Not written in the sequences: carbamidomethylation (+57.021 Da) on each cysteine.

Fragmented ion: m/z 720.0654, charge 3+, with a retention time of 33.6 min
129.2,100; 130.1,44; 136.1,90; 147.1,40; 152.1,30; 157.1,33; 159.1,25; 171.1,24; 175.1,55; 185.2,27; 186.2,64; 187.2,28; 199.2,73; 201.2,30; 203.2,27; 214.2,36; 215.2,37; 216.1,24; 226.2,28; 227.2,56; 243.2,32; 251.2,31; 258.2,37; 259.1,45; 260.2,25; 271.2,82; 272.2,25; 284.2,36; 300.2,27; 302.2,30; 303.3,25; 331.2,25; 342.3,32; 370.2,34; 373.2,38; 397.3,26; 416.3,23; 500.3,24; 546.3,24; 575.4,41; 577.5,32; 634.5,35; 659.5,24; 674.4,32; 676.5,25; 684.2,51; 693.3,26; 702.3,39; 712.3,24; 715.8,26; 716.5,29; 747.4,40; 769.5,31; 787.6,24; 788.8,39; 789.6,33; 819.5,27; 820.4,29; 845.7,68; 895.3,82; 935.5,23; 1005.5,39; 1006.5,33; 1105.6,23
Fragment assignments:
y_1 +K 147.1
y_5 674.4
y_11++ 659.5
y_14++ +TTG 788.8
y_15++ +L 845.7
y_16++ +V 895.3
b_2 +GV 157.1
b_3 +N 271.2
b_4 +V 370.2
b_14++ 693.3
a_3 243.2
a_2 or y_1-H2O 129.2
imm(Y) 136.1
Rank 1: GVNVVLTTGRPYAGVHNYLK
Reliability: confident
Other contenders: none
Modifications: none | Chemical formula: C98H156N28O27 | Calculated mass: 2157.1695 Da | Protein's organism: Escherichia coli | Precursor neutral mass: 2157.174 Da | Residues the ladder does not order: G1-V2, T7-G9, R10-G14, H16-L19

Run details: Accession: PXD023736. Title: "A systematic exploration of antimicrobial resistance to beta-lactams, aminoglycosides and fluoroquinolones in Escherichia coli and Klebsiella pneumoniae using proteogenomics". Species of origin: Escherichia coli. The sample: material: cell pellet; medium: Mueller-Hinton II broth; time: overnight culture. Proteins were digested with trypsin. MS/MS on Orbitrap Fusion Lumos, fragmentation by HCD. Fragment tolerance: 0.5 m/z.